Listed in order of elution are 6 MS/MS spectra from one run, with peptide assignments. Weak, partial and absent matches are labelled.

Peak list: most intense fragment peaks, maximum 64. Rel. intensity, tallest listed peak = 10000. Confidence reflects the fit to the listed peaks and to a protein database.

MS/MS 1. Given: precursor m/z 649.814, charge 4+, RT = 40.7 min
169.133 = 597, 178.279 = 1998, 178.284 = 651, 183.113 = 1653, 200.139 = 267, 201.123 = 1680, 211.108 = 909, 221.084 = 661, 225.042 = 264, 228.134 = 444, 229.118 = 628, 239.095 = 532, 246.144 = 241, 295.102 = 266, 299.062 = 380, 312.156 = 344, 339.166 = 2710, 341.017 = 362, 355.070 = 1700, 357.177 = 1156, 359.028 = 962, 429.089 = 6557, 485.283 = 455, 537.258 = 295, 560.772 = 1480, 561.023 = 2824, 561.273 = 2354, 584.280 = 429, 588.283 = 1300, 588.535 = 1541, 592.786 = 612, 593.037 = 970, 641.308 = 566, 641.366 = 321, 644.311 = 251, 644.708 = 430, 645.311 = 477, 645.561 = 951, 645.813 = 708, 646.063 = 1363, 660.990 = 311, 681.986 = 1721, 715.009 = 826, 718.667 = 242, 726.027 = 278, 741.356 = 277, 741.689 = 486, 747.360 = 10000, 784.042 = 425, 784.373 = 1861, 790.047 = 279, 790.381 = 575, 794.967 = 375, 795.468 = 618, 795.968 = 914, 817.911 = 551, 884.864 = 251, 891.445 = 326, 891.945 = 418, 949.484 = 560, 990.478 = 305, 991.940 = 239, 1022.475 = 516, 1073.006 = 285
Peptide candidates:
1. EVQPVDM[+15.9949]FPHTNHVEC[+71.0371]C[+71.0371]VLIK, 90%
From protein: 23S rRNA (uracil-C(5))-methyltransferase RlmCD (rlmCD, O31503)
Assignments: 201.123 a2 | 211.108 b2-18 | 229.118 b2 | 312.156 PVD internal | 339.166 b3-18 | 357.177 b3 | 560.772 y18^4 | 561.023 y18^4 13C | 561.273 y18^4 13C2 | 592.786 y19^4 | 593.037 y19^4 13C | 645.311 parent-18^4 | 645.561 parent-17^4 | 645.813 parent-17^4 13C | 646.063 parent-17^4 13C2 | 681.986 y16^3 | 715.009 y17^3 | 747.360 y18^3 | 790.047 y19^3 | 790.381 y19^3 13C | 817.911 y13^2 | 891.445 y14^2 | 891.945 y14^2 13C | 949.484 y7 | 990.478 y16-64^2 | 1022.475 y16^2

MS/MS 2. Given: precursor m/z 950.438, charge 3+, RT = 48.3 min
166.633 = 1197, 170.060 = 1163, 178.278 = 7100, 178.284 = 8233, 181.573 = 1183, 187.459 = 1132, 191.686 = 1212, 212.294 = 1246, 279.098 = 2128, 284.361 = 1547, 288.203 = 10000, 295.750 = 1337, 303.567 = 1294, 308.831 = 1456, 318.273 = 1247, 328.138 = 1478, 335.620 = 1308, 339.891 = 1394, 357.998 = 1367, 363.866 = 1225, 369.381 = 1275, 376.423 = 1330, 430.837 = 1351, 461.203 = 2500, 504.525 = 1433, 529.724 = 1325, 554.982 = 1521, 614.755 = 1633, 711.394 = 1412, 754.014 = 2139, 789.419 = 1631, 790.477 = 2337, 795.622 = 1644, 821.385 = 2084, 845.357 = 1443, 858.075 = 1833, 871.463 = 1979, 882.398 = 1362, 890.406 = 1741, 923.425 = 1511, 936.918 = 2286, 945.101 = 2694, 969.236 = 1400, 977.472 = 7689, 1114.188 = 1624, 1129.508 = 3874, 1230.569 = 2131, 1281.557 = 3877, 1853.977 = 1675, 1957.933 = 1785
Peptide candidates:
1. YDISIC[+71.0371]TFGHAGDGNLHPTC[+71.0371]TTDIR, 60%
Assignments: 279.098 b2 | 288.203 y2 | 461.203 b4-18 | 821.385 y15^2 | 936.918 b17^2 | 977.472 y8 | 1129.508 y20^2 | 1281.557 b23^2

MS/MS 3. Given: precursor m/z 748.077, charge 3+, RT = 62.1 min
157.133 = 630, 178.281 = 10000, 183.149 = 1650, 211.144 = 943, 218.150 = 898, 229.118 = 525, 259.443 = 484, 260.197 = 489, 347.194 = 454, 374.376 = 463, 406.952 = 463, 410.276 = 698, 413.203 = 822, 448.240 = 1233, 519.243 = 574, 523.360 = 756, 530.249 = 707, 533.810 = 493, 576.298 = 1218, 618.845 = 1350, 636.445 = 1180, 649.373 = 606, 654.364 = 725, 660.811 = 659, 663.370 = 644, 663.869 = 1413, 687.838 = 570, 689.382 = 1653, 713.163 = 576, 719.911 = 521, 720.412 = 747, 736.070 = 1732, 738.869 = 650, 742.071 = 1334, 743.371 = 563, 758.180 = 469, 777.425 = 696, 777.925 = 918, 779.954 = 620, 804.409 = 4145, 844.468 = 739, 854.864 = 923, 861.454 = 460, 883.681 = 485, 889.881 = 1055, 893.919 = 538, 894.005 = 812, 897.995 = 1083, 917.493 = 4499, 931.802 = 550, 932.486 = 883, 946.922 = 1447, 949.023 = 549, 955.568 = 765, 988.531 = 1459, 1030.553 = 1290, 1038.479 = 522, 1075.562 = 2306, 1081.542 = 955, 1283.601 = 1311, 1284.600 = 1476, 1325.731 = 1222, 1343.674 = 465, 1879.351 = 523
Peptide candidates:
1. KPAILLLDDSTSALDLQTEAK, 99%
Monoisotopic mass: 2241.2104 Da; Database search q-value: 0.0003; From protein: Uncharacterized ABC transporter ATP-binding protein YfiB (yfiB, P54718); Order not fixed by the main ion series: K1-I4, L7-S10, A20-K21
Assignments: 218.150 y2 | 347.194 y3 | 410.276 b4 | 448.240 y4 | 523.360 b5 | 533.810 b10^2 | 576.298 y5 | 618.845 b12-18^2 | 636.445 b6 | 654.364 b13-18^2 | 663.370 b13^2 | 689.382 y6 | 719.911 b14^2 | 720.412 b14^2 13C | 742.071 parent-18^3 | 777.425 b15^2 | 777.925 b15^2 13C | 804.409 y7 | 897.995 b17^2 | 917.493 y8 | 988.531 y9 | 1075.562 y10 | 1325.731 b13

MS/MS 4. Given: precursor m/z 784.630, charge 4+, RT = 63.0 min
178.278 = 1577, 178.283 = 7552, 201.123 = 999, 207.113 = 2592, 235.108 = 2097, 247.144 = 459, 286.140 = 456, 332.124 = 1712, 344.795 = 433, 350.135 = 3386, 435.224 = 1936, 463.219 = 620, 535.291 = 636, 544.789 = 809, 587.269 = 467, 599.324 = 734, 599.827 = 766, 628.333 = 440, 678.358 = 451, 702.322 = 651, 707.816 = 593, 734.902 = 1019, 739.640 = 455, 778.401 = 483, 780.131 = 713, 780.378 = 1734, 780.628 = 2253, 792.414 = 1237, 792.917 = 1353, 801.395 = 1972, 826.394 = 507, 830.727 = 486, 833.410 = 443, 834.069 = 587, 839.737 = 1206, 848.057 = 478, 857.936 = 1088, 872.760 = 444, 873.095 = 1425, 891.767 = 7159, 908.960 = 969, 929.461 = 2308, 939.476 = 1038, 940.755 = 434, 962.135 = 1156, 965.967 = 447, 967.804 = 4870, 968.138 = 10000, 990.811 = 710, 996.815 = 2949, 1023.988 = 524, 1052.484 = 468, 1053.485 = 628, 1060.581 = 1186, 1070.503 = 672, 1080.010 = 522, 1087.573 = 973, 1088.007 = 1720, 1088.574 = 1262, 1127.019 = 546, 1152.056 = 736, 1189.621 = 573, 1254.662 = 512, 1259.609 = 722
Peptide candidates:
1. FSDLGVDVKEDDTMDITGHGAGNLIC[+71.0371]TLK, 90%
From protein: Uncharacterized protein YqjE (yqjE, P54542)
Assignments: 207.113 a2 | 235.108 b2 | 286.140 DLG internal | 332.124 b3-18 | 350.135 b3 | 435.224 a4 | 463.219 b4 | 535.291 y4 | 599.324 y11^2 | 599.827 y11^2 13C | 678.358 y13^2 | 702.322 b13-18^2 | 734.902 y14^2 | 780.131 parent-18^4 | 780.378 parent-17^4 | 780.628 parent-17^4 13C | 792.414 y15^2 | 792.917 y15^2 13C | 801.395 y22^3 | 833.410 b8 | 839.737 y23^3 | 857.936 y16^2 | 872.760 y24^3 | 891.767 y25^3 | 929.461 y26^3 | 965.967 y18^2 | 967.804 y27^3 | 968.138 y27^3 13C | 996.815 y28^3 | 1060.581 y10 | 1088.007 y20^2 | 1152.056 y21^2 | 1254.662 y12

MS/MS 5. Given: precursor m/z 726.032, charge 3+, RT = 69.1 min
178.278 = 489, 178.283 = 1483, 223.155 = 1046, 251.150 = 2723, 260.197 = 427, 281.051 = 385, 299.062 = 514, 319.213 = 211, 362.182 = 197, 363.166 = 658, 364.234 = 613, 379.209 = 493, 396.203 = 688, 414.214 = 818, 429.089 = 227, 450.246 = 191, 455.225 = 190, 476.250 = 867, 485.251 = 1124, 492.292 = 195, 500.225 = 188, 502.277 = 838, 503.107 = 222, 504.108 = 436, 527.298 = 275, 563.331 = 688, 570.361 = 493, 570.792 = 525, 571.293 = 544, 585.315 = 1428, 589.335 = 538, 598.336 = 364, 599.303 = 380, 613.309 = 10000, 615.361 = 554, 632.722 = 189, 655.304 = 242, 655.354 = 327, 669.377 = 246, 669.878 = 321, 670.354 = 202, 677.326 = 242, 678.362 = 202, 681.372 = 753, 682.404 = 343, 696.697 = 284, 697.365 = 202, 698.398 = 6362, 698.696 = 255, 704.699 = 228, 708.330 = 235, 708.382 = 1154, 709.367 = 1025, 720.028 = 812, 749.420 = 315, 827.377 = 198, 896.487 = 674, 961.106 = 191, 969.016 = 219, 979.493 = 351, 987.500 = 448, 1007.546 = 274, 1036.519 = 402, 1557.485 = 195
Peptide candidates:
1. KAGLTVM[+15.9949]FDGPM[+15.9949]FNEFVIK, 90%
Monoisotopic mass: 2175.0744 Da; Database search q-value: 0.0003; From protein: Probable glycine dehydrogenase (decarboxylating) subunit 1 (gcvPA, P54376); Order not fixed by the main ion series: K1-V6, M7-D9, P11-M12, N14-V17, I18-K19
Assignments: 260.197 y2 | 570.361 b6 | 570.792 y9^2 | 571.293 y9^2 13C | 599.303 y10^2 | 704.699 parent-64^3 | 720.028 parent-18^3 | 749.420 y6 | 896.487 y7 | 979.493 b9 | 1036.519 b10

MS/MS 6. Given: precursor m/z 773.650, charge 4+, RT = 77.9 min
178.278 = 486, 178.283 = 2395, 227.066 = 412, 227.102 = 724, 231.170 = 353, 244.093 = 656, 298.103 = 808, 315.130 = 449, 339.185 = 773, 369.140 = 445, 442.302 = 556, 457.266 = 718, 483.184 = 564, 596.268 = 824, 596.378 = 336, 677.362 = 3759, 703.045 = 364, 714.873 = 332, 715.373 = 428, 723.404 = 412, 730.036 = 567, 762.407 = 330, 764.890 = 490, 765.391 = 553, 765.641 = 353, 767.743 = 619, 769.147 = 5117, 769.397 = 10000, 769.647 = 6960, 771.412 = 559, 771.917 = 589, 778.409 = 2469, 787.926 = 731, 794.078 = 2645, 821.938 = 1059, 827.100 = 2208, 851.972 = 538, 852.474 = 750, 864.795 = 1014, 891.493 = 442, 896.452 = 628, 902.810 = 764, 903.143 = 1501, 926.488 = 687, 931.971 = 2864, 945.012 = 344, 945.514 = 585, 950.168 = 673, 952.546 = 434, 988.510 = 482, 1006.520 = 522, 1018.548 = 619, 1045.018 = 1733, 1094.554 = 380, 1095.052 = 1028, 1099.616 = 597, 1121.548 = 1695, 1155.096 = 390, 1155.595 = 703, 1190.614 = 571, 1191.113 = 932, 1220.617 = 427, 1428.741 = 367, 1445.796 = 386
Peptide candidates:
1. QDAANLVASDAFWKEPEYAVLRDELLK, 99%
Monoisotopic mass: 3090.5662 Da; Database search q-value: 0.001; From protein: ATP-dependent DNA helicase RecG (recG, O34942); Order not fixed by the main ion series: S9-D10, P16-K27
Assignments: 227.066 b2-17 | 227.102 EP internal | 244.093 b2 | 298.103 b3-17 | 315.130 b3 | 369.140 b4-17 | 483.184 b5-17 | 596.268 b6-17 | 703.045 y17^3 | 723.404 y12^2 | 765.391 b8-18 | 769.147 parent-18^4 | 769.397 parent-17^4 | 769.647 parent-17^4 13C | 787.926 y13^2 | 794.078 y20^3 | 827.100 y21^3 | 851.972 y14^2 | 852.474 y14^2 13C | 864.795 y22^3 | 902.810 y23^3 | 903.143 y23^3 13C | 926.488 y24^3 | 945.012 y15^2 | 945.514 y15^2 13C | 950.168 y25^3 | 988.510 y26^3 | 1018.548 y16^2 | 1155.096 y19^2 | 1155.595 y19^2 13C | 1190.614 y20^2 | 1191.113 y20^2 13C | 1445.796 y12

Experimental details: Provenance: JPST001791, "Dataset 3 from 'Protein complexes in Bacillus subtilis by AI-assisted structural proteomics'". Species sampled: Bacillus subtilis subsp. subtilis str. 168. In-cell crosslinking mass spectrometry with the cleavable crosslinker DSSO was used to map protein-protein interactions in Bacillus subtilis. For this dataset the soluble proteome of crosslinked cells was separated by protein size exclusion chromatography into pools, each digested, with crosslinked peptides enriched and fractionated by cation exchange and peptide size exclusion chromatography before LC-MS; results were used to validate AlphaFold-Multimer models. Conditions of this sample: strain: 168; material: cells, soluble proteome; treatment: in-cell crosslinking with DSSO; extract: crosslinked peptides enriched by cation exchange and size exclusion chromatography. The proteins underwent trypsin digestion. Analysis was carried out on Orbitrap Fusion Lumos.